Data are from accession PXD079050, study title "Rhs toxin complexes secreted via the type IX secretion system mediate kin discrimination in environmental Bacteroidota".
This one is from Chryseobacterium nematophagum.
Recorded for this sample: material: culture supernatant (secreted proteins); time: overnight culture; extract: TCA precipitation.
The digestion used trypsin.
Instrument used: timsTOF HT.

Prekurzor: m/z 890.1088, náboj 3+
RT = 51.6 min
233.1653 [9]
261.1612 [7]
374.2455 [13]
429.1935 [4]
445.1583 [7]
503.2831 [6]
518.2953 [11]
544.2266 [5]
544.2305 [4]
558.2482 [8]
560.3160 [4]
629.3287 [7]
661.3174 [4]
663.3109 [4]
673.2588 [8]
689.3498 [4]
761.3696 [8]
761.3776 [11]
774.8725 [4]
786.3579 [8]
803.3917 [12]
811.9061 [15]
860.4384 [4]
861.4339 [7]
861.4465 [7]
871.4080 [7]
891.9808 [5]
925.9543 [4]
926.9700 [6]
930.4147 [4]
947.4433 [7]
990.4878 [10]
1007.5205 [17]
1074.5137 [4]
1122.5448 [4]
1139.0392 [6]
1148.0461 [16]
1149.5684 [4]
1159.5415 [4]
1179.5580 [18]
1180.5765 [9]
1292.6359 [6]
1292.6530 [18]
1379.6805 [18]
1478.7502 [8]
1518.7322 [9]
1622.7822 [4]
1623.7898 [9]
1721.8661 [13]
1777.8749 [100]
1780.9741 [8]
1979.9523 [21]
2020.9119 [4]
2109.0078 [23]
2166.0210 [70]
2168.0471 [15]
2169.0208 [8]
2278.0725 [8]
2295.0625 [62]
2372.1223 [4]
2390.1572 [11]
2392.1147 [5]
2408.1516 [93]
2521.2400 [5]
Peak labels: y_4+ 518.2953, y_6+ 761.3776, y_7+ 860.4384, y_8+ 1007.5205, y_9+ 1122.5448, y_10+ 1179.5580, y_11+ 1292.6530, y_12+ 1379.6805, y_13+ 1478.7502, y_15+ 1622.7822, y_15++ 811.9061, y_16+ 1721.8661, y_16++ 861.4339, y_17++ 925.9543, y_18+ 1979.9523, y_18++ 990.4878, y_19+ 2109.0078, y_20+ 2166.0210, y_21+ 2295.0625, y_21++ 1148.0461, y_22+ 2408.1516, y_23+ 2521.2400, b_2+ 261.1612, b_3+ 374.2455, b_4+ 503.2831, b_5+ 560.3160, b_6+ 689.3498, b_8+ 947.4433, y_5-H2O+ 629.3287, y_14-NH3++ 774.8725, y_15-NH3++ 803.3917, y_20-H2O++ 1074.5137, y_21-NH3+ 2278.0725, y_21-H2O++ 1139.0392, y_22-H2O+ 2390.1572, a_2+ 233.1653, internal EGEE 445.1583
Best hit: FILEGEEEVGSVSLGDFVNENKEK (99%)
Mods: none | Chemical formula: C117H182N28O43 | Mass error: +4.9 ppm | Share of listed intensity explained: 68% | Bonds covered: 18 of 23 | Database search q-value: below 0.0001 | Neutral mass: 2667.305 Da | Residues whose order the peaks leave open: G10-S11, N19-E20, N21-K24